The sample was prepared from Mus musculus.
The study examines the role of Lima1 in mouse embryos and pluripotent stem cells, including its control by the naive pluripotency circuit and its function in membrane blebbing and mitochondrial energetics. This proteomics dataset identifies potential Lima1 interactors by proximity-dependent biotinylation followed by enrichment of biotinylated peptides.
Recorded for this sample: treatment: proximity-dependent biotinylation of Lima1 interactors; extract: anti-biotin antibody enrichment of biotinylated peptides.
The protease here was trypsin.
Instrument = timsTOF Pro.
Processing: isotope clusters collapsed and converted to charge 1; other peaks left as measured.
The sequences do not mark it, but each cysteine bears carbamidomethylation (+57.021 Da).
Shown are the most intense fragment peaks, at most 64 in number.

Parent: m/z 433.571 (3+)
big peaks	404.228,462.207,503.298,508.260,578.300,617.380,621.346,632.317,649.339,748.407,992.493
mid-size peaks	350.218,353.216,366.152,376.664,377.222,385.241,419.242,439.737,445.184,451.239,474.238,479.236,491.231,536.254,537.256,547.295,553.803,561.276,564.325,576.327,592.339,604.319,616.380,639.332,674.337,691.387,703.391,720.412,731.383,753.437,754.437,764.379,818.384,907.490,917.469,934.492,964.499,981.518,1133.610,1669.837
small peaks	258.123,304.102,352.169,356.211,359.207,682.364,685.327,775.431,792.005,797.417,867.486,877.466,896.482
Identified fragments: [(377.222, "y6++"), (404.228, "y3+"), (503.298, "y4+"), (576.327, "y10++"), (616.380, "y5+"), (753.437, "y6+"), (867.486, "y7+"), (877.466, "b8-H2O+"), (964.499, "y8-NH3+"), (981.518, "y8+")]
Peptide call: FGLNNHLVWAK
Probability: 99%
Modified residues: none; Elemental formula: C62H91N17O14; Calculated mass: 1297.6931 Da; Intensity explained: 16%; Bond coverage: 7 of 10; Source protein: Bifunctional phosphoribosylaminoimidazole carboxylase/phosphoribosylaminoimidazole succinocarboxamide synthetase (Paics, Q9DCL9); Taxon: Mus musculus; Precursor neutral mass: 1297.691 Da; Peptide ends: one end was not made by the enzyme; Order taken from the database: G2-L3, W9-K11